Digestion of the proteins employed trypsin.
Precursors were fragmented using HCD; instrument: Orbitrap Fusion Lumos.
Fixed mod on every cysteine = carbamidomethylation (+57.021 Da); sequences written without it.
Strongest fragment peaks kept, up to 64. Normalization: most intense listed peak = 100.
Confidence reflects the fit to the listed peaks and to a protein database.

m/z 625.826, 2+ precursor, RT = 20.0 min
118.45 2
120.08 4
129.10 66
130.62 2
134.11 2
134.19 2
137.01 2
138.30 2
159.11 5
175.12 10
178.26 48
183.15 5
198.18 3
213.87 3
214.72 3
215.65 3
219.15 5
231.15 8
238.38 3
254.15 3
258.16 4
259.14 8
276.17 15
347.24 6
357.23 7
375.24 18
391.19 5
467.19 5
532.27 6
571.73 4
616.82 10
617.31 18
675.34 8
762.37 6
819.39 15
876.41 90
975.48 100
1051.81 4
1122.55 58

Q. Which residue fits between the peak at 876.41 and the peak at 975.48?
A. Difference 99.07, in line with valine (V) (residue mass 99.07).

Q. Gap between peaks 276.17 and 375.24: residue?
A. Gap: 99.07 | Match: valine (V) | Residue mass: 99.07

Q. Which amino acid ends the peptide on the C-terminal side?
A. The residue is arginine (R).

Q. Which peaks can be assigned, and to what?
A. y1 +R = 175.12, y3 +SE = 391.19, y6 +GQV = 675.34, y7 +S = 762.37, y8 +G = 819.39, y9 +G = 876.41, y10 +V = 975.48, y11 +F = 1122.55, b2 +KF = 276.17, b3 +V = 375.24, b2-H2O = 258.16, b2-NH3 = 259.14, b3-H2O = 357.23, a3 = 347.24, prec-H2O++ = 616.82, prec-NH3++ = 617.31, imm. F = 120.08

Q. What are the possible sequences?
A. KFVGGSGQVSER
Reliability: 0.99
Alternatives: -

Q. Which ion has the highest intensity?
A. m/z 975.48 = y10; the last 10 residues (VGGSGQVSER), charge 1+.

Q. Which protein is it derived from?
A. Amine oxidase (MAOA, A0A096P0Q6, Papio anubis), residues 666 to 677; number of other genes with the same peptide: 1.

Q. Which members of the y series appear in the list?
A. y1, y3, y6, y7, y8, y9, y10 and y11.